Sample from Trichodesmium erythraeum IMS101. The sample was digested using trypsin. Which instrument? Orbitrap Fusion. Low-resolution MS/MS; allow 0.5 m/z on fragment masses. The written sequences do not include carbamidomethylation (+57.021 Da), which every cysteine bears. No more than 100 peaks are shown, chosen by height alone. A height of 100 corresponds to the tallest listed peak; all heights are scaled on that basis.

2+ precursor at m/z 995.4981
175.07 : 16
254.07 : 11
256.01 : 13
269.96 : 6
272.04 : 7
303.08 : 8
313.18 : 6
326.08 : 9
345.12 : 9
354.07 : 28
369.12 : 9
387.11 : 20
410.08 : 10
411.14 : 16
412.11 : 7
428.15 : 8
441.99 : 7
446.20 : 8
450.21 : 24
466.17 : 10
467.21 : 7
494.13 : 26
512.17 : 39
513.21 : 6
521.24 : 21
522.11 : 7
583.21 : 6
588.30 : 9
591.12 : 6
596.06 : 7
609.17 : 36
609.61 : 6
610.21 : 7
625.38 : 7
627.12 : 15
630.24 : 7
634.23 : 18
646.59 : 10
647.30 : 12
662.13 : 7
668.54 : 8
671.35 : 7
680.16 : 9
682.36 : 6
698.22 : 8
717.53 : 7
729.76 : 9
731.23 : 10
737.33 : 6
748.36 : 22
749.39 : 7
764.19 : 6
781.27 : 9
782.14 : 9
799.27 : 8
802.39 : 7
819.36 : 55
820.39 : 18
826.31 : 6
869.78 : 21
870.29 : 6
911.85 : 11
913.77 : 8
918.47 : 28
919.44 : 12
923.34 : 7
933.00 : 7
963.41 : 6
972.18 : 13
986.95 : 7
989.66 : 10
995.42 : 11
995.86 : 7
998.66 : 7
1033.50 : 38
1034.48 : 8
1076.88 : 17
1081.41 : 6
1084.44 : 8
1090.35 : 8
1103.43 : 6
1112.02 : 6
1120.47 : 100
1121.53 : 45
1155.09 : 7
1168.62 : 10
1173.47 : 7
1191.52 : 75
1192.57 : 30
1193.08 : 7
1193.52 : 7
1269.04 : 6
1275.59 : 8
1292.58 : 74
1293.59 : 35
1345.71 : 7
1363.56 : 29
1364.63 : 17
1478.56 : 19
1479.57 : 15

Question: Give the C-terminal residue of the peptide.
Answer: Arginine (R)

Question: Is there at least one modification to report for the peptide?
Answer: Yes, this peptide has cyclisation to pyroglutamate on the N-terminus.

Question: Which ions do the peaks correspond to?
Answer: 175.07 = y1 | 303.08 = y2 | 326.08 = a3 | 354.07 = b3 | 411.14 = b4 | 450.21 = y3 | 494.13 = b5-H2O | 512.17 = b5 | 513.21 = b5 isotope | 521.24 = y4 | 522.11 = y4 isotope | 609.17 = b6-H2O | 627.12 = b6 | 634.23 = y5 | 647.30 = y12++ | 680.16 = b7-H2O | 682.36 = y13++ | 698.22 = b7 | 748.36 = y6 | 749.39 = y6 isotope | 781.27 = b8-H2O | 799.27 = b8 | 802.39 = y7-NH3 | 819.36 = y7 | 820.39 = y7 isotope | 870.29 = b9 | 918.47 = y8 | 919.44 = y8 isotope | 1033.50 = y9 | 1034.48 = y9 isotope | 1103.43 = y10-NH3 | 1120.47 = y10 | 1121.53 = y10 isotope | 1173.47 = y11-H2O | 1191.52 = y11 | 1192.57 = y11 isotope | 1275.59 = y12-NH3 | 1292.58 = y12 | 1293.59 = y12 isotope | 1345.71 = y13-H2O | 1363.56 = y13 | 1364.63 = y13 isotope | 1478.56 = y14 | 1479.57 = y14 isotope

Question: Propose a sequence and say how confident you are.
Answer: (pyro)-QELGTDATASDVANLAFKR (confidence 99%)

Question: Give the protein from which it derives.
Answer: Transaldolase (tal, Q119R0), residues 62 to 80.

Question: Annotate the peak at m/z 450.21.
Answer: Peak at m/z 450.21, assigned y3: the last 3 residues (FKR), charge 1+.

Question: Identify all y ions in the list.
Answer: y1, y2, y3, y4, y5, y6, y7, y8, y9, y10, y11, y12, y13 and y14.

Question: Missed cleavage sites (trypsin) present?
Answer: Uncut after K18; total 1.